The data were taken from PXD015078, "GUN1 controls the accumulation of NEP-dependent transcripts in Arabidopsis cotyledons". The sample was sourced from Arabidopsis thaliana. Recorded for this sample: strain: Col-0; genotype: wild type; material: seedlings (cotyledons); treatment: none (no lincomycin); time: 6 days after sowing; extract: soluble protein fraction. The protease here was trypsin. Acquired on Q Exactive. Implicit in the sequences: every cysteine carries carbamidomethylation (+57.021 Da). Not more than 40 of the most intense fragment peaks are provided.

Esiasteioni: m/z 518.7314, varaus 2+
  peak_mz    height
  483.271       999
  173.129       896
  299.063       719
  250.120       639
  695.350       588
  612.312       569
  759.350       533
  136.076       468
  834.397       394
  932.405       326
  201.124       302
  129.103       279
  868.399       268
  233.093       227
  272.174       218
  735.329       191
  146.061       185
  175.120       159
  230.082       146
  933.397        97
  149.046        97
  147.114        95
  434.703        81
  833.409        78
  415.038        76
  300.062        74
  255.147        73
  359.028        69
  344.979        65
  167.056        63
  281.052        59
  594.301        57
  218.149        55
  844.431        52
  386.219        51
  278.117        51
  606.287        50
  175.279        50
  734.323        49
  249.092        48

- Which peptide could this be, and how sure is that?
  - NYM(+15.99)EPNPR (0.99)

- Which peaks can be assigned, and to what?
  175.120	y1
272.174	y2
386.219	y3
483.271	y4
612.312	y5
759.350	y6
278.117	b2
255.147	y2-NH3
594.301	y5-H2O
695.350	y6-CH4SO
250.120	a2
136.076	Y immonium

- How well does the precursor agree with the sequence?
  The calculated m/z comes out at 518.7295, for an error of +3.7 ppm.

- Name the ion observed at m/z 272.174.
  m/z 272.174: y2, the last 2 residues (PR), charge 1+.

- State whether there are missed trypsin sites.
  None.

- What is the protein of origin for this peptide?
  Proteasome subunit beta type-7-A (PBB1, O23710), residues 227 to 234; the same sequence is also encoded elsewhere (other genes: 4).